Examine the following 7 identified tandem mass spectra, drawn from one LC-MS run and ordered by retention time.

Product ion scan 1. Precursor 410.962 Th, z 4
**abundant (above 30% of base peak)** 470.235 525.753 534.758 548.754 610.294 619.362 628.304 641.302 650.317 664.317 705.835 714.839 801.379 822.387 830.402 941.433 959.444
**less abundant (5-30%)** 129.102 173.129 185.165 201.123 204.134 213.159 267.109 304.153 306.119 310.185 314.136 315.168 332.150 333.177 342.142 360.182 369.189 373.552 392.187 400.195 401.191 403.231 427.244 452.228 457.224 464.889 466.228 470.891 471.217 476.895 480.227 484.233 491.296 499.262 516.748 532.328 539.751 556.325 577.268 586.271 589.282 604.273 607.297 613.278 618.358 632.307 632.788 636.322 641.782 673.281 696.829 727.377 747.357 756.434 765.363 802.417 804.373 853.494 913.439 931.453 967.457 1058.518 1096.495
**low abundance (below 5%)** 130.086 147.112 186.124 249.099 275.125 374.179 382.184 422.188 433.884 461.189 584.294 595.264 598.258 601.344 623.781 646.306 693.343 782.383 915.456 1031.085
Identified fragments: 147.112 y1, 204.134 y2, 333.177 y3, 470.235 y4, 607.297 y5, 304.153 y5++, 664.317 y6, 801.379 y7, 401.191 y7++, 650.317 y12++, 433.884 y12+++, 714.839 y13++, 476.895 y13+++, 213.159 b2, 129.102 y1-H2O, 130.086 y1-NH3, 186.124 y2-H2O, 315.168 y3-H2O, 452.228 y4-H2O, 589.282 y5-H2O, 646.306 y6-H2O, 392.187 y7-H2O++, 584.294 y10-H2O++, 705.835 y13-H2O++, 185.165 a2, 400.195 internal-EGGR, 461.189 internal-GHHE
Possible identities:
1. LVEGGRIDHGHHEGK, probability 0.99
Modifications: none

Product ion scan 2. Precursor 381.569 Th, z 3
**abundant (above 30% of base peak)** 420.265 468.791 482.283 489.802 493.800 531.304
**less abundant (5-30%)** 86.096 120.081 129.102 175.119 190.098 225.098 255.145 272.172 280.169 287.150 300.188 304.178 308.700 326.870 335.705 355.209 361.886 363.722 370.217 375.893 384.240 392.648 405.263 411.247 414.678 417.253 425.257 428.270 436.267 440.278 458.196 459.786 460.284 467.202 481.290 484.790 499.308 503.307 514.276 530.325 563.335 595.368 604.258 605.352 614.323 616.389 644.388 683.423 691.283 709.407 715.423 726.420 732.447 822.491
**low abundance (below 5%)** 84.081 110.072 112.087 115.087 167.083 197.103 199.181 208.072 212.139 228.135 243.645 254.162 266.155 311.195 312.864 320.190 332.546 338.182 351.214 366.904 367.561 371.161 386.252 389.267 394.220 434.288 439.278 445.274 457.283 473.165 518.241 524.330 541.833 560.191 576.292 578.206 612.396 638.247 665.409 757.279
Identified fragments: 175.119 y1, 272.172 y2, 428.270 y3, 499.308 y4, 612.396 y5, 363.722 y6++, 420.265 y7++, 332.546 y8+++, 304.178 b2, 531.304 b4, 266.155 b4++, 644.388 b5, 715.423 b6, 436.267 b7++, 484.790 b8++, 254.162 y2-H2O, 255.145 y2-NH3, 411.247 y3-NH3, 482.283 y4-NH3, 595.368 y5-NH3, 709.407 y6-NH3, 355.209 y6-NH3++, 822.491 y7-NH3, 489.802 y8-NH3++, 287.150 b2-NH3, 514.276 b4-NH3, 389.267 a3, 503.307 a4, 616.389 a5, 375.893 precursor-NH3+++, 228.135 internal-LN, 86.096 L/I immonium, 112.087 R-NH3 immonium, 120.081 F immonium
Possible identities:
1. FRLNLARPR, probability 0.99
Modifications: none; Source protein: Cartilage intermediate layer protein 2 (Cilp2, D3Z7H8)

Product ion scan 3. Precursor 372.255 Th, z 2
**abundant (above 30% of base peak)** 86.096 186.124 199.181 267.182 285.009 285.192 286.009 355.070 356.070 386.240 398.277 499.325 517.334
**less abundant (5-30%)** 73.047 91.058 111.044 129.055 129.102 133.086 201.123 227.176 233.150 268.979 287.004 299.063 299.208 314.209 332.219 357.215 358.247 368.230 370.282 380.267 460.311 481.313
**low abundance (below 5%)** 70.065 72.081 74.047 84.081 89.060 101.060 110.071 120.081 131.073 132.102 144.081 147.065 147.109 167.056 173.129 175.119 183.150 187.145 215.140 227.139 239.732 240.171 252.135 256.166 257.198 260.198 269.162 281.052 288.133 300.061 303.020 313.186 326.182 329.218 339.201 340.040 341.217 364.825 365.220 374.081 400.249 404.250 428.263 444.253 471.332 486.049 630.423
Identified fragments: 132.102 y1, 233.150 y2, 332.219 y3, 460.311 y4, 517.334 y5, 630.423 y6, 227.176 b2, 215.140 y2-H2O, 314.209 y3-H2O, 499.325 y5-H2O, 199.181 a2, 285.192 internal-GKV, 299.208 internal-LGK, 329.218 internal-KVT, 386.240 internal-GKVT, 398.277 internal-LGKV, 72.081 V immonium, 84.081 K-NH3 immonium, 86.096 L/I immonium
Possible identities:
1. LLGKVTI, probability 0.99
Modifications: none

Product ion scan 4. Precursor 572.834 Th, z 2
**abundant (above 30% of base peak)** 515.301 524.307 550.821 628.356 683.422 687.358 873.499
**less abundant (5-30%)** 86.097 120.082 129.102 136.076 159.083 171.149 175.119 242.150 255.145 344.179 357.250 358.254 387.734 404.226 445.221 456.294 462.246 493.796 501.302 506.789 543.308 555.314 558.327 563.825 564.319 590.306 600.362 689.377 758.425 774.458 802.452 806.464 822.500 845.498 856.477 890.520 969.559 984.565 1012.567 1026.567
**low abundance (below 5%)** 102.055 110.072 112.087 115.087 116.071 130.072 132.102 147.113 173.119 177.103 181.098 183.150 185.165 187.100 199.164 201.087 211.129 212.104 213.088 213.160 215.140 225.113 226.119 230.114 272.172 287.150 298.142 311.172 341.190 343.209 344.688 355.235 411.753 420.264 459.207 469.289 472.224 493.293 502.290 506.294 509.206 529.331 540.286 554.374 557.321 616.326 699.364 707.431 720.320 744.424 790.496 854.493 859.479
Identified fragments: 116.071 y1, 272.172 y2, 343.209 y3, 456.294 y4, 683.422 y6, 420.264 y7++, 493.796 y8++, 462.246 b4, 689.377 b6, 802.452 b7, 873.499 b8, 515.301 b9++, 255.145 y2-NH3, 822.500 y7-NH3, 411.753 y7-NH3++, 969.559 y8-NH3, 445.221 b4-NH3, 557.321 b5-H2O, 856.477 b8-NH3, 1012.567 b9-NH3, 506.294 b9-H2O++, 506.789 b9-NH3++, 774.458 a7, 845.498 a8, 563.825 precursor-H2O++, 564.319 precursor-NH3++, 86.097 L/I immonium, 112.087 R-NH3 immonium, 120.082 F immonium
Possible identities:
1. TGFRLNLARP, probability 0.99
Modifications: none; Source protein: Cartilage intermediate layer protein 2 (Cilp2, D3Z7H8)

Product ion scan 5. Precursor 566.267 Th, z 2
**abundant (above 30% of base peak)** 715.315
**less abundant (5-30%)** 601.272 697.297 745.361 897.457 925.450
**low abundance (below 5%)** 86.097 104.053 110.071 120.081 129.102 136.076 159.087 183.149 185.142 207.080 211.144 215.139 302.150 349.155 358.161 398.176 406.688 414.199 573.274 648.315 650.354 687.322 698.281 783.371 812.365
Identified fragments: 207.080 y2, 601.272 b4, 715.315 b5, 358.161 b5++, 812.365 b6, 406.688 b6++, 925.450 b7, 302.150 y3-H2O, 697.297 b5-H2O, 698.281 b5-NH3, 349.155 b5-H2O++, 398.176 b6-NH3++, 573.274 a4, 687.322 a5, 897.457 a7, 183.149 internal-PL-CO, 211.144 internal-PL, 86.097 L/I immonium, 104.053 M immonium
Possible identities:
1. ERWENPLMG, probability 0.95
Modifications: none; Source protein: NADH dehydrogenase [ubiquinone] iron-sulfur protein 4, mitochondrial (Ndufs4, Q9CXZ1)

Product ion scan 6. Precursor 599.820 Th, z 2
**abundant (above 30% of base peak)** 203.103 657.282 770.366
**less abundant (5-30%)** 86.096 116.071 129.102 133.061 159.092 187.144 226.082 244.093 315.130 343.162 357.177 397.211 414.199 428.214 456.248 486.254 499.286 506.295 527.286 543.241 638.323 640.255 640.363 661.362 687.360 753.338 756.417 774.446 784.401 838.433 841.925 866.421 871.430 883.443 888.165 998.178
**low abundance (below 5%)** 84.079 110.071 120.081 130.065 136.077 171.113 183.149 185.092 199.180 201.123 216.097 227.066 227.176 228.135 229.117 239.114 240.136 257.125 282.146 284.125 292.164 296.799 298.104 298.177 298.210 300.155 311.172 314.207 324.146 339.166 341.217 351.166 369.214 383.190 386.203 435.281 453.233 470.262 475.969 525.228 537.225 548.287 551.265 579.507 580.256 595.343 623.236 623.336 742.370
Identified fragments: 116.071 y1, 203.103 y2, 244.093 b2, 315.130 b3, 414.199 b4, 543.241 b5, 657.282 b6, 770.366 b7, 185.092 y2-H2O, 298.177 y3-H2O, 226.082 b2-H2O, 227.066 b2-NH3, 298.104 b3-NH3, 525.228 b5-H2O, 640.255 b6-NH3, 753.338 b7-NH3, 866.421 b8-NH3, 216.097 a2, 386.203 a4, 742.370 a7, 171.113 internal-AV, 199.180 internal-IL-CO, 201.123 internal-LS, 227.176 internal-IL, 228.135 internal-NI, 229.117 internal-VE, 282.146 internal-AVE-H2O, 300.155 internal-AVE, 314.207 internal-LLS, 339.166 internal-ENI-H2O, 341.217 internal-NIL, 343.162 internal-VEN, 357.177 internal-ENI, 428.214 internal-QAVE, 456.248 internal-VENI, 470.262 internal-ENIL, 86.096 L/I immonium
Possible identities:
1. DQAVENILLSP, probability 0.99
Modifications: none; Source protein: Serpin H1 (Serpinh1, P19324)

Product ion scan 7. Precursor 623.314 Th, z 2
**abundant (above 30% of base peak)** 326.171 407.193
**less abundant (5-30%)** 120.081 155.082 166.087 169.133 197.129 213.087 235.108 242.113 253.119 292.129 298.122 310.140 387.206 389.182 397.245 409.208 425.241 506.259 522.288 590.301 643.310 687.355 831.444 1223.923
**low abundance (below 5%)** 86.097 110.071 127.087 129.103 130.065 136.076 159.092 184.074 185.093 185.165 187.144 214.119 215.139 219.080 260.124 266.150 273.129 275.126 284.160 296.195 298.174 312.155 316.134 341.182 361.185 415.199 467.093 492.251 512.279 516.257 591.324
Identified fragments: 166.087 y1, 253.119 y2, 310.140 y3, 407.193 y4, 506.259 y5, 219.080 b2, 316.134 b3, 415.199 b4, 235.108 y2-H2O, 292.129 y3-H2O, 389.182 y4-H2O, 298.122 b3-H2O, 387.206 a4, 127.087 internal-PG-CO, 155.082 internal-PG, 169.133 internal-PV-CO, 185.093 internal-SP, 197.129 internal-PV, 213.087 internal-PD, 242.113 internal-PGS, 266.150 internal-SPV-H2O, 284.160 internal-SPV, 312.155 internal-VPD, 326.171 internal-PDL, 341.182 internal-VPGS, 409.208 internal-PVPD, 425.241 internal-VPDL, 86.097 L/I immonium, 120.081 F immonium
Possible identities:
1. MSPVPDLVPGSF, probability 0.99
Modifications: none

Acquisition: Origin (species): Mus musculus. The sample: strain: CBB6F1; material: mandible (dentary); genotype: wild type; treatment: post-mortem at 21 °C; time: 24 h post-mortem. The digestion used trypsin. MS/MS acquired on Q Exactive.